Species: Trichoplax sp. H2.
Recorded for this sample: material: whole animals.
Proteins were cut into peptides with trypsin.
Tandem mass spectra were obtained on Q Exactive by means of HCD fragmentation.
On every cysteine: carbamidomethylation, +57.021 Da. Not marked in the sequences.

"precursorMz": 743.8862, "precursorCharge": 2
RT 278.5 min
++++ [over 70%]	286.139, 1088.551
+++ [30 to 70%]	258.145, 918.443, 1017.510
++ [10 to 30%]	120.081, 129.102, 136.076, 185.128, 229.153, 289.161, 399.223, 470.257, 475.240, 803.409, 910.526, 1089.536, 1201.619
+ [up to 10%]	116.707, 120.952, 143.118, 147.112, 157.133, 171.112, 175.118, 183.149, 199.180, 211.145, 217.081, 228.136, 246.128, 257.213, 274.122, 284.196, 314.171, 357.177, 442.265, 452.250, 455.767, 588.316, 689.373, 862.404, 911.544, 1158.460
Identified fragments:
175.118: y1 +R
289.161: y3 +GG
475.240: y4 +W
588.316: y5 +I
689.373: y6 +T
803.409: y7 +N
918.443: y8 +D
1017.510: y9 +V
1088.551: y10 +A
1201.619: y11 +I
286.139: b3 +DGI
399.223: b4 +I
470.257: b5 +A
452.250: b5-H2O
258.145: a3
442.265: a5
143.118: int(GI-CO)
157.133: int(IA-CO)
171.112: int(GI)
185.128: int(IA)
284.196: int(GII)
Call: DGIIAVDNTIWGGR (99%)
PTMs: none
Formula: C65H103N19O21
Theoretical neutral mass: 1485.7576 Da
Precursor error: +0.2 ppm
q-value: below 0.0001
Source protein: Caffeoyl-CoA O-methyltransferase (TRIADDRAFT_33799, B3SD94)
Residues: 160-173
Precursor neutral mass: 1485.758 Da
Stretches of unproven order: D1-I3